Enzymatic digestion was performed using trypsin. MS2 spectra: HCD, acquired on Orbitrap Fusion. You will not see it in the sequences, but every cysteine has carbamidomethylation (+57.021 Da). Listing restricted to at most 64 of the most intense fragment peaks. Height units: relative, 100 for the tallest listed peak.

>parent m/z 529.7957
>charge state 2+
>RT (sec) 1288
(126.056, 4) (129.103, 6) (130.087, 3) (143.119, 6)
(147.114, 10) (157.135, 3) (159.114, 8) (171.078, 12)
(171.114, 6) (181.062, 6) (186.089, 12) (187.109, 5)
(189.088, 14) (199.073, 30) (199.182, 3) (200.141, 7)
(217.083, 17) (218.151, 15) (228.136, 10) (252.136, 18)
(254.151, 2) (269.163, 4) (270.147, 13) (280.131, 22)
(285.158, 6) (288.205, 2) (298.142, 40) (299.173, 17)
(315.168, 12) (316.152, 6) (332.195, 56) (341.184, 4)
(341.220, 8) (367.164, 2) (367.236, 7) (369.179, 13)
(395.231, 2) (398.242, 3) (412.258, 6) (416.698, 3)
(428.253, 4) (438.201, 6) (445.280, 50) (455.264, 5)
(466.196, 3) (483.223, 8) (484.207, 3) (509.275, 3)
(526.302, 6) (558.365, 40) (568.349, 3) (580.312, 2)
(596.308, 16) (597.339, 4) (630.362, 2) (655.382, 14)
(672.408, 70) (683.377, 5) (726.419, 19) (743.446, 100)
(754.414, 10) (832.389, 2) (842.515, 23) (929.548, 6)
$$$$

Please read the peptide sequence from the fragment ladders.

The precursor at m/z 529.7957, charge 2+, has a neutral mass of 1057.577 Da.

For the y series, read from the C-terminus and start from water plus a proton (19.018):
y1 147.114: +128.096 = K
y2 218.151: +71.037 = A
y3 332.195: +114.044 = N
y4 445.280: +113.085 = L/I
y5 558.365: +113.085 = L/I
y6 672.408: +114.043 = N
y7 743.446: +71.038 = A
y8 842.515: +99.069 = V
y9 929.548: +87.033 = S
From the end of the y ladder to the whole peptide (MH+): 129.04 = E

b series, N-terminal end first, starting from the mass of a proton (1.007):
b2 217.083: +216.076 = perhaps D + T, or E + S (order unknown)
b3 316.152: +99.069 = V

Match = ESVANLINAK, mass (calc.) = 1057.577 Da. The steps do not tell L from I, so the letters chosen there are not shown by the ladders.

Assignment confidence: 99%
Assigned peaks: 129.103 = y1-H2O | 130.087 = y1-NH3 | 143.119 = int(VA-CO) | 147.114 = y1 | 159.114 = int(SV-CO) | 171.114 = int(VA) | 186.089 = int(AN) | 187.109 = int(SV) | 189.088 = a2 | 199.073 = b2-H2O | 200.141 = y2-H2O | 217.083 = b2 | 218.151 = y2 | 228.136 = int(NL) | 285.158 = int(VAN) | 298.142 = b3-H2O | 299.173 = int(ANL) | 315.168 = y3-NH3 | 316.152 = b3 | 332.195 = y3 | 341.220 = int(NLI) | 369.179 = b4-H2O | 398.242 = int(VANL) | 412.258 = int(ANLI) | 428.253 = y4-NH3 | 445.280 = y4 | 455.264 = int(NLIN) | 483.223 = b5-H2O | 484.207 = b5-NH3 | 558.365 = y5 | 596.308 = b6-H2O | 655.382 = y6-NH3 | 672.408 = y6 | 726.419 = y7-NH3 | 743.446 = y7 | 842.515 = y8 | 929.548 = y9